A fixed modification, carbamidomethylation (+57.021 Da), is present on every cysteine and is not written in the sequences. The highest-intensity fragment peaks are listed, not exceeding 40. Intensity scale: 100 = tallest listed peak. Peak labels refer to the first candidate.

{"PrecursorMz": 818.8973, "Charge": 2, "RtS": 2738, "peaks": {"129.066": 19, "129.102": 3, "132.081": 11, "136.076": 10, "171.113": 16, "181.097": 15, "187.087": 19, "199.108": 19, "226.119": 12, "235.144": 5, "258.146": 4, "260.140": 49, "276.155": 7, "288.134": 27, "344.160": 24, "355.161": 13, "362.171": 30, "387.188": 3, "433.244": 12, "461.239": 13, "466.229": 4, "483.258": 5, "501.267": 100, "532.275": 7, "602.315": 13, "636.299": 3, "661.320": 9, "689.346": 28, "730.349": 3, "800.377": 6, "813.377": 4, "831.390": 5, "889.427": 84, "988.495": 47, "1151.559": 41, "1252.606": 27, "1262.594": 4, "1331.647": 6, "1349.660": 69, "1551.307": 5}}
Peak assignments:
276.155  y2+
501.267  y4+
602.315  y5+
689.346  y6+
889.427  y8+
988.495  y9+
1151.559  y10+
1252.606  y11+
1349.660  y12+
288.134  b2+
129.102  y1-H2O+
258.146  y2-H2O+
387.188  y3-NH3+
483.258  y4-H2O+
800.377  y7-H2O+
1331.647  y12-H2O+
260.140  a2+
171.113  int. VA
181.097  int. PT-H2O
199.108  int. PT
226.119  int. PQ
344.160  int. PTY-H2O
355.161  int. PQE
362.171  int. PTY
461.239  int. PTYV
532.275  int. PTYVA
661.320  int. PTYVAE
136.076  imm(Y)
Shortlist:
- TWPTYVAESTPQEK, probability 99%
Modifications: none
Formula: C74H109N17O25
Error: +1.2 ppm
Cleavages seen: 9 of 13
Precursor neutral mass: 1635.780 Da
Order not fixed by the main ion series: T1-W2, A7-E8, P11-Q12, E13-K14

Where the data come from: Conditions of this sample: organism: Treponema phagedenis; material: cell pellet. Peptides were generated by digestion with trypsin. The mass spectrometer used for acquisition was Q Exactive.